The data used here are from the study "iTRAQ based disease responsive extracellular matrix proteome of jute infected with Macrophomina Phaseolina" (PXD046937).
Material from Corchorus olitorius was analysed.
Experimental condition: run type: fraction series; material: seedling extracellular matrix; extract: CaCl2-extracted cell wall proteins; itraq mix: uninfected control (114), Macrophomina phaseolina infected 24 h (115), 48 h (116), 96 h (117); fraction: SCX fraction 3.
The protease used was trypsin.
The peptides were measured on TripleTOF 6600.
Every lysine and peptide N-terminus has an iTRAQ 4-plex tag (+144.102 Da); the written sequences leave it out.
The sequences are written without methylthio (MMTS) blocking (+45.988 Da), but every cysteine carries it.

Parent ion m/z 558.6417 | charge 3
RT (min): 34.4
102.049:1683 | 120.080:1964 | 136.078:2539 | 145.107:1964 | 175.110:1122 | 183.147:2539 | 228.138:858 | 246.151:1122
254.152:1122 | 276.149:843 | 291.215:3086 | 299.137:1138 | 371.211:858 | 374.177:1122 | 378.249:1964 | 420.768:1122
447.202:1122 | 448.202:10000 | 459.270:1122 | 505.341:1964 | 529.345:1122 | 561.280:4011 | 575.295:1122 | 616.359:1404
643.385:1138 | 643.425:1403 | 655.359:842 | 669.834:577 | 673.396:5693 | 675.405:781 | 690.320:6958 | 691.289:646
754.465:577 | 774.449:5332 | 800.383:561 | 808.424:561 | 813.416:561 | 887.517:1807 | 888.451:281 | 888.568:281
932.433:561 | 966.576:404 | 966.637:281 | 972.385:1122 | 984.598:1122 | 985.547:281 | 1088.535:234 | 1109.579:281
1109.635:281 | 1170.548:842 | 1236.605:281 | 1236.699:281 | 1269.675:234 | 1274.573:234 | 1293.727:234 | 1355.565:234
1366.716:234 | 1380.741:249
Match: MGDIEPLTGSAGIIR
Confidence in the match: 99%
Modified residues: only the fixed ones
Molecular formula: C69[13C]3H124N19[15N]O23S
Monoisotopic mass: 1672.8940 Da
Mass error: +5.5 ppm
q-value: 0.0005
Observed mass: 1672.903 Da
Residues whose order the peaks leave open: G2-D3, G9-S10, A11-R15
Assigned peaks: b1 at 276.149; b3 at 448.202; y5 at 529.345; b4 at 561.280; y7 at 673.396; b5 at 690.320; y8 at 774.449; y9 at 887.517; y10-H2O at 966.576; y10 at 984.598; y14-H2O at 1380.741